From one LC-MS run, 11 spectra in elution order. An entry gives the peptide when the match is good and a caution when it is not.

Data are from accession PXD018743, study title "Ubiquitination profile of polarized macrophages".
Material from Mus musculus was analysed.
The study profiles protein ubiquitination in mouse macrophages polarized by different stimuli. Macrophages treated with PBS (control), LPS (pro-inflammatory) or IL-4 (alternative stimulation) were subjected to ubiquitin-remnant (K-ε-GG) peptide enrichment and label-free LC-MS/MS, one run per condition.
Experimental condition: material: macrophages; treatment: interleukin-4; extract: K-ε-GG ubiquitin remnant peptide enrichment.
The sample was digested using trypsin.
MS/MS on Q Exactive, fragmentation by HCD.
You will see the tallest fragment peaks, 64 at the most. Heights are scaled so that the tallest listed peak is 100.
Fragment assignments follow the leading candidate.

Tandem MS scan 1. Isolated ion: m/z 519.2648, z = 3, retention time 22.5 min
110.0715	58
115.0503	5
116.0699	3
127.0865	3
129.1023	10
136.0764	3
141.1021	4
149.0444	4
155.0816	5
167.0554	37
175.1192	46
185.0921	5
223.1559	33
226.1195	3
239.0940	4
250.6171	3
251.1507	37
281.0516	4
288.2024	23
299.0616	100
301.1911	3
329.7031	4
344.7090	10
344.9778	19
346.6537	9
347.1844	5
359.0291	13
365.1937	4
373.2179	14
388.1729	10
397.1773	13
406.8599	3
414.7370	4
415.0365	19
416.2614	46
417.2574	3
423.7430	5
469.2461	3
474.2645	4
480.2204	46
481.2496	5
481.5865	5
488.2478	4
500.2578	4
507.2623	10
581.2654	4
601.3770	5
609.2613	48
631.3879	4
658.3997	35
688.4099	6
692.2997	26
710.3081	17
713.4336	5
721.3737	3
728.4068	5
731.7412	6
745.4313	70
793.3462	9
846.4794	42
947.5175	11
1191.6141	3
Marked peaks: 110.07 H immonium | 175.12 y1 | 223.16 a2 | 251.15 b2 | 288.20 y2 | 329.70 y4 2+ | 346.65 b6-H2O 2+ | 347.18 b3-H2O | 365.19 b3 | 373.22 y5 2+ | 397.18 b7-H2O 2+ | 414.74 y6-H2O 2+ | 416.26 y3 | 423.74 y6 2+ | 474.26 y7 2+ | 480.22 b4 | 581.27 a5 | 609.26 b5 | 658.40 y4 | 692.30 b6-H2O | 710.31 b6 | 728.41 y5-NH3 | 745.43 y5 | 793.35 b7-H2O | 846.48 y6 | 947.52 y7
Proposed peptide: HLNDETTSK[+114.0429]QIR
Match probability: 99%
Runners-up: none close
Bond coverage: 10 of 11; Protein's organism: Mus musculus; Neutral mass: 1554.773 Da

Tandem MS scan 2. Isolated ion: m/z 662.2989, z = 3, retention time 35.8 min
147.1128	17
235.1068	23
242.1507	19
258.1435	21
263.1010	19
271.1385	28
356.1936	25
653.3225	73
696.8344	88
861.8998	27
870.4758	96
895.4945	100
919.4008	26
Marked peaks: 147.11 y1 | 235.11 a2 | 258.14 y2-H2O | 263.10 b2 | 696.83 y10 2+ | 861.90 y13 2+ | 919.40 y14 2+
Proposed peptide: FDDTNPEK[+114.0429]EKEDFEK
Match probability: 45%
Runners-up: FDDTNPEKEK[+114.0429]EDFEK (confidence 45%)
The doubt is over which residue is modified.
Protein's organism: Mus musculus; Neutral mass: 1983.875 Da

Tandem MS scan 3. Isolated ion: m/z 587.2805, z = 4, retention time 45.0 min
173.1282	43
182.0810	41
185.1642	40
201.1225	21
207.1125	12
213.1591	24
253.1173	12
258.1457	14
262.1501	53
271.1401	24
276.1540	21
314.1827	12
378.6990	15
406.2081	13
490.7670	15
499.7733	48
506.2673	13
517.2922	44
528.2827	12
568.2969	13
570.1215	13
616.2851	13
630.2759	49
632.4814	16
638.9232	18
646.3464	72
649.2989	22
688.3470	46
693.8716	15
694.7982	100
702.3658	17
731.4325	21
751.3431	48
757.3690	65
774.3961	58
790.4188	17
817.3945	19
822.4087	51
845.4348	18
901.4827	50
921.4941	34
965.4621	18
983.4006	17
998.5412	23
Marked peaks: 258.15 y2-H2O | 276.15 y2 | 378.70 y6-H2O 2+ | 406.21 b2 | 517.29 y4 | 630.28 b9 2+ | 646.35 y5 | 694.80 b10 2+ | 751.34 b11 2+ | 757.37 y6-NH3 | 774.40 y6 | 845.43 y7
Proposed peptide: YK[+114.0429]ALEQHDC[+57.0215]EIAQEIQEK
Match probability: 90%
Runners-up: none close
Bond coverage: 8 of 17; Protein's organism: Mus musculus; Neutral mass: 2345.093 Da

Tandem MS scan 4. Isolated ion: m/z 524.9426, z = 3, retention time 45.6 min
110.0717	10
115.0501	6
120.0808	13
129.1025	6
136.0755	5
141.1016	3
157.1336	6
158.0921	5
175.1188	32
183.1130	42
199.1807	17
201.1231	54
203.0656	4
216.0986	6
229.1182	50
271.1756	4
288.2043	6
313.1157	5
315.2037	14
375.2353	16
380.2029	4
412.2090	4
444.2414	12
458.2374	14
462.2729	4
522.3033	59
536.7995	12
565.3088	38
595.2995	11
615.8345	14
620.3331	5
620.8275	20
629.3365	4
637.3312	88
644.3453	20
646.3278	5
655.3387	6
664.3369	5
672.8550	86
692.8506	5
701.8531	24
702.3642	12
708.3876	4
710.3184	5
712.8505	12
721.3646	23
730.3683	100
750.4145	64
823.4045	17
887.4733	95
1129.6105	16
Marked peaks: 110.07 H immonium | 120.08 F immonium | 158.09 y1-NH3 | 175.12 y1 | 201.12 a2 | 203.07 int DS | 216.10 int SQ | 229.12 b2 | 271.18 y2-NH3 | 288.20 y2 | 375.24 y3 | 380.20 int K[+114.0429]H | 412.21 b6 2+ | 444.24 y7 2+ | 458.24 int SQK[+114.0429] | 522.30 y4 | 565.31 y8 2+ | 620.33 y9-H2O 2+ | 620.83 y9-NH3 2+ | 629.34 y9 2+ | 637.33 y5 | 664.34 y10-NH3 2+ | 672.86 y10 2+ | 721.36 y11-H2O 2+ | 730.37 y11 2+ | 750.41 y6 | 823.40 b6 | 887.47 y7 | 1129.61 y8
Proposed peptide: LDSQK[+114.0429]HIDFSLR
Match probability: 99%
Runners-up: none close
Bond coverage: 11 of 11; Protein's organism: Mus musculus; Neutral mass: 1571.806 Da

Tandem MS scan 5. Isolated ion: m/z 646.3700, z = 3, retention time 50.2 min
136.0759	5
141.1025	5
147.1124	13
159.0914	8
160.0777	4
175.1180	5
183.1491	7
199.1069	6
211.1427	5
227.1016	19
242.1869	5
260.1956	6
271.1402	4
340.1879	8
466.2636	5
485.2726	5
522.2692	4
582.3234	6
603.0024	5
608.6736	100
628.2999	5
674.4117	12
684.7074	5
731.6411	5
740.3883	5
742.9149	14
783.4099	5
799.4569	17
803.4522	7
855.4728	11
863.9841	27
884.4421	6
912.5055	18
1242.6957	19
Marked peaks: 147.11 y1 | 183.15 a2 | 199.11 int PE-CO | 211.14 b2 | 227.10 int PE | 242.19 y2-H2O | 260.20 y2 | 340.19 b3 | 485.27 int ELK[+114.0429] | 582.32 int PELK[+114.0429] | 608.67 y15 3+ | 674.41 y6 | 740.39 b12 2+ | 742.91 y12 2+ | 799.46 y13 2+ | 803.45 y7 | 855.47 y14-NH3 2+ | 863.98 y14 2+ | 912.51 y15 2+ | 1242.70 y11
Proposed peptide: LPELK[+114.0429]PVDKESEVVLK
Match probability: 95%
Runners-up: none close
Bond coverage: 10 of 15; Protein's organism: Mus musculus; Neutral mass: 1936.088 Da

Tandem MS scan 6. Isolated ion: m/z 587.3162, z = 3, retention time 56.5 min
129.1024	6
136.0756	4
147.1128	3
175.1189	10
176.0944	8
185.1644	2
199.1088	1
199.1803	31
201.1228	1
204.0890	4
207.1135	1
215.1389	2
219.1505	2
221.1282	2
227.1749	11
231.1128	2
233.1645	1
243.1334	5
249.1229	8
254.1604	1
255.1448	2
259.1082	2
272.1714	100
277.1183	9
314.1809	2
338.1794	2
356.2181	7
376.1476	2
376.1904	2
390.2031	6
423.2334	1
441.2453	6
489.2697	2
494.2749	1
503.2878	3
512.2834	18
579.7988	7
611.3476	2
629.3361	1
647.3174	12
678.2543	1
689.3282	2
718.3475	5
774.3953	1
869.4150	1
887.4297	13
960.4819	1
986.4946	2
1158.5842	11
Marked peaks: 136.08 Y immonium | 175.12 y1 | 199.11 int PT | 199.18 a2 | 215.14 int IE-CO | 227.17 b2 | 243.13 int IE | 249.12 int EF-CO | 254.16 y2-H2O | 255.14 y2-NH3 | 259.11 int EF-H2O | 272.17 y2 | 277.12 int EF | 314.18 int K[+114.0429]A | 356.22 b3 | 376.15 int PYD | 390.20 int IEF | 423.23 int PTK[+114.0429]-H2O | 441.25 int PTK[+114.0429] | 489.27 int IEFV | 503.29 b4 | 512.28 int PTK[+114.0429]A | 579.80 y9 2+ | 629.34 y10 2+ | 647.32 y5 | 718.35 y6 | 960.48 y7 | 1158.58 y9
Proposed peptide: IIEFVPTK[+114.0429]APYDPR
Match probability: 99%
Runners-up: none close
Bond coverage: 9 of 13; Protein's organism: Mus musculus; Neutral mass: 1758.927 Da

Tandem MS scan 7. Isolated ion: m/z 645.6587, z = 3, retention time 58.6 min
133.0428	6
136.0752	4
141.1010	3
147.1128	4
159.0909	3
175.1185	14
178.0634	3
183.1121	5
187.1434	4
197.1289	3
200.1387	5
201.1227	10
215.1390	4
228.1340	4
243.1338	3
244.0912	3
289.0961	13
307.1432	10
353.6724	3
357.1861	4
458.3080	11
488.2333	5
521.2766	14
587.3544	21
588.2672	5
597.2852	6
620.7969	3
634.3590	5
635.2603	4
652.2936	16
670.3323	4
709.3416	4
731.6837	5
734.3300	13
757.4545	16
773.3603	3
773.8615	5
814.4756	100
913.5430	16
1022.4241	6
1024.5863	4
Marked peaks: 133.04 C(cam) immonium | 175.12 y1 | 200.14 int QV-CO | 215.14 int IE-CO | 228.13 int QV | 243.13 int IE | 289.10 int C[+57.0215]Q | 357.19 b2 | 458.31 y4 | 488.23 b3 | 587.35 y5 | 635.26 b4 | 670.33 b5-CH4SO | 734.33 b5 | 757.45 y7 | 814.48 y8 | 913.54 y9 | 1022.42 b7 | 1024.59 y10-NH3
Proposed peptide: NK[+114.0429]MM[+15.9949]VC[+57.0215]QVGGIEALVR
Match probability: 85%
Runners-up: NK[+114.0429]M[+15.9949]MVC[+57.0215]QVGGIEALVR (confidence 15%)
The doubt is over which residue is modified.
Bond coverage: 10 of 15; Protein's organism: Mus musculus; Neutral mass: 1933.954 Da

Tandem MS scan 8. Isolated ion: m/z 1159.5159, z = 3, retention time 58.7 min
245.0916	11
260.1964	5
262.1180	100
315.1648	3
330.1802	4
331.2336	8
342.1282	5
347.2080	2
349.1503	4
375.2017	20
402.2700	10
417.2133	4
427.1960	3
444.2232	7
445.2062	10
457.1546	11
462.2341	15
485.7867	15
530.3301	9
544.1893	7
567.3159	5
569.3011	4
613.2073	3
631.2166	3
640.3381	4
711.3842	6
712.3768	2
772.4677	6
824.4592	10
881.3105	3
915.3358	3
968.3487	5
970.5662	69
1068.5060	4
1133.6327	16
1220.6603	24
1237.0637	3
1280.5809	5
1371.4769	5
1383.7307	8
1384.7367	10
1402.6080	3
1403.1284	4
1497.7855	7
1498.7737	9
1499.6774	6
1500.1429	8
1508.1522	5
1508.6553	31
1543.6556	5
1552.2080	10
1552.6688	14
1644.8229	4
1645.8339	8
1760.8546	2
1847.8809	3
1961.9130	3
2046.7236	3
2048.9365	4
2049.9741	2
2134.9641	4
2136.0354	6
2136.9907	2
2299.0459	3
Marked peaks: 245.09 b2-NH3 | 260.20 y2 | 262.12 b2 | 315.16 int NIS | 331.23 y3 | 342.13 int PDE | 347.21 a3 | 375.20 b3 | 402.27 y4 | 444.22 b4-H2O | 445.21 b4-NH3 | 457.15 int PDED | 462.23 b4 | 485.79 y8 2+ | 530.33 y5 | 544.19 int PDEDS | 567.32 y9 2+ | 569.30 int PTK[+114.0429]Q | 631.22 int PDEDSS | 640.34 int PTK[+114.0429]QA | 772.47 y6 | 970.57 y8 | 1133.63 y9 | 1220.66 y10 | 1383.73 y11 | 1384.74 y11 isotope | 1508.15 y26 2+ | 1644.82 y13 | 1645.83 y13 isotope
Proposed peptide: FNISPDEDSSSYSSNSDFNYSYPTK[+114.0429]QAALK
Match probability: 99%
Runners-up: none close
Bond coverage: 13 of 29; Protein's organism: Mus musculus; Neutral mass: 3475.526 Da

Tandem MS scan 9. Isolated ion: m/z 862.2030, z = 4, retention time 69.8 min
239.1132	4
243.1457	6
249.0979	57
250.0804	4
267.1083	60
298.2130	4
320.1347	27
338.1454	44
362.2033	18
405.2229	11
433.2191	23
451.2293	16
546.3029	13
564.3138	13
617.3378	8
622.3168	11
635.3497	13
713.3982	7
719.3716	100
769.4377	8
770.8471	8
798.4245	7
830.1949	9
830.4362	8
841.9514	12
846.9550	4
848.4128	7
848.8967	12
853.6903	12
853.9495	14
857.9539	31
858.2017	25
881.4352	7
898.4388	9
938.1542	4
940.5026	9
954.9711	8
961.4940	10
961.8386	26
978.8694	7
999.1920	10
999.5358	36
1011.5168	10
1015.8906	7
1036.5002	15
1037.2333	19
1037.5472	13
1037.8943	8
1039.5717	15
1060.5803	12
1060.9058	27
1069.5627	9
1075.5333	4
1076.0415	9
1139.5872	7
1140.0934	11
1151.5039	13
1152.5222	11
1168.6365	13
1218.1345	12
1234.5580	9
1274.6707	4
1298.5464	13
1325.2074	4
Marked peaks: 239.11 a2 | 243.15 int NK | 249.10 b2-H2O | 267.11 b2 | 298.21 int ALL | 320.13 b3-H2O | 338.15 b3 | 362.20 y3 | 433.22 b4-H2O | 451.23 b4 | 546.30 b5-H2O | 564.31 b5 | 617.34 b6-H2O | 622.32 y5 | 635.35 b6 | 719.37 y6 | 769.44 b14 2+ | 770.85 y13 2+ | 798.42 b7 | 848.41 y7 | 848.90 y15 2+ | 857.95 parent-NH3 4+ | 858.20 parent-NH3 4+ isotope | 881.44 b8-H2O | 898.44 y16 2+ | 954.97 y17 2+ | 961.49 y26 3+ | 999.19 y27 3+ | 1011.52 y18 2+ | 1036.50 y9 | 1060.58 y29 3+ | 1060.91 y29 3+ isotope | 1069.56 b10 | 1075.53 y19 2+ | 1076.04 y19 2+ isotope | 1139.59 y20 2+ | 1140.09 y20 2+ isotope | 1151.50 y10 | 1168.64 b11 | 1234.56 y11-CH4SO | 1298.55 y11
Proposed peptide: EHALLAYTLGVKQLIVGVNKM[+15.9949]DSTEPPYSQK
Match probability: 99%
Runners-up: none close
Bond coverage: 21 of 30; Protein's organism: Mus musculus; Neutral mass: 3444.783 Da

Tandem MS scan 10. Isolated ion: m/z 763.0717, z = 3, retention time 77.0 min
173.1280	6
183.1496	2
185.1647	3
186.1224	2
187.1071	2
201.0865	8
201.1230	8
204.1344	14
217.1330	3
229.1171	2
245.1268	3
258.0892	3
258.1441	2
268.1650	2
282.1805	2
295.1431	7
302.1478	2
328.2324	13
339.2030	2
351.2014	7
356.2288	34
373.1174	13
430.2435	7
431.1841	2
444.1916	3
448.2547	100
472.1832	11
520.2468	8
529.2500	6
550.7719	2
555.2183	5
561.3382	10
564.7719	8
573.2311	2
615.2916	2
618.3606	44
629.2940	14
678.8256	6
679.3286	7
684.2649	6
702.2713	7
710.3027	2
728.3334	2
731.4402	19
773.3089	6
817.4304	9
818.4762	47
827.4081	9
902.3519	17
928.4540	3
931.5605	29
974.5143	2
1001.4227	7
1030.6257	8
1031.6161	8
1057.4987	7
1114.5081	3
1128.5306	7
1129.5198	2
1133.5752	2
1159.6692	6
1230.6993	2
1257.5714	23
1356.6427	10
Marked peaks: 173.13 int VT-CO | 186.12 y2-H2O | 187.11 y2-NH3 | 201.09 int EA | 201.12 int VT | 204.13 y2 | 217.13 int PF-CO | 229.12 int EV | 245.13 int PF | 258.09 int PC[+57.0215] | 258.14 int SLG | 268.17 int GLP | 302.15 int PFG | 328.23 a2 | 339.20 b2-NH3 | 351.20 y3 | 356.23 b2 | 373.12 int PC[+57.0215]D | 430.24 y4-H2O | 448.25 y4 | 472.18 int PC[+57.0215]DV | 520.25 b8-H2O 2+ | 529.25 b8 2+ | 561.34 y5 | 564.77 b9 2+ | 573.23 int PC[+57.0215]DVT | 618.36 y6 | 629.29 b10 2+ | 678.83 b11 2+ | 679.33 b11 2+ isotope | 702.27 int PC[+57.0215]DVTE | 728.33 b5 | 731.44 y7 | 818.48 y8 | 827.41 b6 | 928.45 b7 | 931.56 y9 | 1030.63 y10 | 1057.50 b8 | 1128.53 b9 | 1159.67 y11 | 1230.70 y12 | 1257.57 b10 | 1356.64 b11
Proposed peptide: K[+114.0429]IPC[+57.0215]DVTEAEVISLGLPFGK
Match probability: 99%
Runners-up: none close
Bond coverage: 15 of 19; Protein's organism: Mus musculus; Neutral mass: 2286.193 Da

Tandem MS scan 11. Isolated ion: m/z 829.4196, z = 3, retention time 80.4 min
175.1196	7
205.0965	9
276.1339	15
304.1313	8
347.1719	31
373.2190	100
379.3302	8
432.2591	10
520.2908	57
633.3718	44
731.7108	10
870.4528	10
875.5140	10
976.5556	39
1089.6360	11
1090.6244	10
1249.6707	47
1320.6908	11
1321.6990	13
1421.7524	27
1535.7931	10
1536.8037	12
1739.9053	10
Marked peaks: 175.12 y1 | 205.10 int FG | 276.13 int AFG | 347.17 b4 | 373.22 y3 | 520.29 y4 | 633.37 y5 | 870.45 y14 2+ | 875.51 y6 | 976.56 y7 | 1089.64 y8 | 1249.67 y9 | 1320.69 y10 | 1321.70 y10 isotope | 1421.75 y11 | 1535.79 y12 | 1536.80 y12 isotope | 1739.91 y14
Proposed peptide: AAFGLSEAGFNTAC[+57.0215]LTK[+114.0429]LFPTR
Match probability: 99%
Runners-up: none close
Bond coverage: 13 of 21; Protein's organism: Mus musculus; Neutral mass: 2485.237 Da